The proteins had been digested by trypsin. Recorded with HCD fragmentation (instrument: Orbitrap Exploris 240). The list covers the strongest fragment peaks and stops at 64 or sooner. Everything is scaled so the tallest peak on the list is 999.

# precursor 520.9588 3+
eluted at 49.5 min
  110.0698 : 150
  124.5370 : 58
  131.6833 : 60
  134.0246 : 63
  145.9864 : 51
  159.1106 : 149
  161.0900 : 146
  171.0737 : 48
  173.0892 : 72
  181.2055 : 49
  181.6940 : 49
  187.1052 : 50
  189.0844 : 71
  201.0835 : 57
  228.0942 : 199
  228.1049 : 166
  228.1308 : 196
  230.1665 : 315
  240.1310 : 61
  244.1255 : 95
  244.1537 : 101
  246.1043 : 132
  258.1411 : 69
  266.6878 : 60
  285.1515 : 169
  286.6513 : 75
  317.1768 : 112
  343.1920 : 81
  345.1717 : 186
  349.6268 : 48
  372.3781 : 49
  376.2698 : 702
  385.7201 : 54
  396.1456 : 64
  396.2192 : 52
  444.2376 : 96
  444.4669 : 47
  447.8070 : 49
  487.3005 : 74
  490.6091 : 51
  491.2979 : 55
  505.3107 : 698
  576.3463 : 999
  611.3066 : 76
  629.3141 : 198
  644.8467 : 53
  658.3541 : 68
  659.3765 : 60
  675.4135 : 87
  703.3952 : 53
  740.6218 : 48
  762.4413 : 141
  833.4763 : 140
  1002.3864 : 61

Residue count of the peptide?
Residue count: 14.

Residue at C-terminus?
It is lysine (K).

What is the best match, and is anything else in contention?
TSGVVQGVASVAEK[+229.1629] [0.99]

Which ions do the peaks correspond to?
576.3463 → y(3)
376.2698 → y(1)
505.3107 → y(2)
230.1665 → whole tag
228.0942 → b(3)-18
629.3141 → b(7)
228.1308 → internal VQ
345.1717 → b(4)
285.1515 → internal VQG
159.1106 → internal SV-28
161.0900 → a(2)
762.4413 → y(5)
833.4763 → y(6)
246.1043 → b(3)
317.1768 → a(4)
244.1537 → y(2)-18^2+
444.2376 → b(5)
244.1255 → internal SGV
675.4135 → y(4)
343.1920 → internal SGVV
611.3066 → b(7)-18
487.3005 → y(2)-18
173.0892 → internal AE-28
189.0844 → b(2)
258.1411 → internal VAS
240.1310 → internal VAS-18
201.0835 → internal AE
187.1052 → internal SV
171.0737 → b(2)-18